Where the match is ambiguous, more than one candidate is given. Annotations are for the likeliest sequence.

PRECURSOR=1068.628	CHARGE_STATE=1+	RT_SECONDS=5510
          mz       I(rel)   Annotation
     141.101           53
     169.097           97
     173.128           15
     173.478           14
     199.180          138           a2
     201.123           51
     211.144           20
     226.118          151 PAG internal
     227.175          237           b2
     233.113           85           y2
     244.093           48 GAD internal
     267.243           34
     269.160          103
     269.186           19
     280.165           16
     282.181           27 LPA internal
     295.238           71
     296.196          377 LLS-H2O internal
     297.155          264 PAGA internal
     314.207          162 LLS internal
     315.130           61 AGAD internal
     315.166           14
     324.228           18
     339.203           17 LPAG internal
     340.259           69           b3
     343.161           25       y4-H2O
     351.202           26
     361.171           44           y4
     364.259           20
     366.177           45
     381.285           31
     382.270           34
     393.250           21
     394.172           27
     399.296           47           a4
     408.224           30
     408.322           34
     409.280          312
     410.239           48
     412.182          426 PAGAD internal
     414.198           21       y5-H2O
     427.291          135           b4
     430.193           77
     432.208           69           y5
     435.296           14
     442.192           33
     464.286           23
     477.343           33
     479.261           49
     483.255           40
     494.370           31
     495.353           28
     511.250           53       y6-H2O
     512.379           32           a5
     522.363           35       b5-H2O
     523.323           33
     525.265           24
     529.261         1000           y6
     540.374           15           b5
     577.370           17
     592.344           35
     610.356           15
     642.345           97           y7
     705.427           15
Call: LLLSLPAGADV (0.99)
PTMs: none; Protein: Glypican-6 (GPC6, Q9Y625); Residues: 15-25; Precursor neutral mass: 1067.621 Da; Order taken from the database: G8-A9, D10-V11

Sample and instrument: The sample was prepared from Homo sapiens. Experimental condition: run type: fraction series; strain: SK-N-MC expressing HLA-A*02:01; material: cells; health: Ewing sarcoma; treatment: untreated; extract: HLA class I peptides (bb7.2 immunoprecipitation); fraction: 9. Proteolytic digestion was not part of the sample preparation. Source instrument: Orbitrap Fusion.